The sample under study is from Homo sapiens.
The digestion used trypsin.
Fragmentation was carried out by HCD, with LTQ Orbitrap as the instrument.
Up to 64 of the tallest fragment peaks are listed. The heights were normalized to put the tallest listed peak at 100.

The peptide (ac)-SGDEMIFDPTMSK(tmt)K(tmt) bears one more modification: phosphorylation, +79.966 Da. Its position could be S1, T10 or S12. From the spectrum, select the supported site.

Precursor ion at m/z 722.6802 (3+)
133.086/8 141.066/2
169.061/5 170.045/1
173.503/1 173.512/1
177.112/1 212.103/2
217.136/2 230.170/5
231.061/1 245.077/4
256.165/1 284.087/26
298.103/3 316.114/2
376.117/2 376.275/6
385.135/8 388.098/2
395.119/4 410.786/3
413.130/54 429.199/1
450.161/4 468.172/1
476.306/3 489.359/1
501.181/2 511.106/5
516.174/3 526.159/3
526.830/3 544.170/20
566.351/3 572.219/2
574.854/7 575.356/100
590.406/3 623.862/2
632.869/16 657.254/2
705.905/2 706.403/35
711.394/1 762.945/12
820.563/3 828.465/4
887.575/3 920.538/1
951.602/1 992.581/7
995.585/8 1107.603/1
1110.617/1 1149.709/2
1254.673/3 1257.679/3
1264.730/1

With the modification at S1, the peptide reads (ac)-S(ph)GDEMIFDPTMSK(tmt)K(tmt). The ions y6 2+ at 575.356, y7 2+ at 632.869 and y8 2+ at 706.403 fit S1 and not T10. Putting the modification on S1 matches y6 2+ at 575.356, y7 2+ at 632.869 and y8 2+ at 706.403; putting it on S12 does not.

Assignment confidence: almost certain
Explained peaks:
376.275,y1
820.563,y3
410.786,y3 2+
951.602,y4
476.306,y4 2+
526.830,y5 2+
1149.709,y6
575.356,y6 2+
1264.730,y7
632.869,y7 2+
706.403,y8 2+
762.945,y9 2+
828.465,y10 2+
511.106,b4
566.351,y6-H2O 2+
623.862,y7-H2O 2+
169.061,b2-H3PO4
284.087,b3-H3PO4
413.130,b4-H3PO4
544.170,b5-H3PO4
657.254,b6-H3PO4
245.077,internal DE
376.117,internal DEM
230.170,intact tag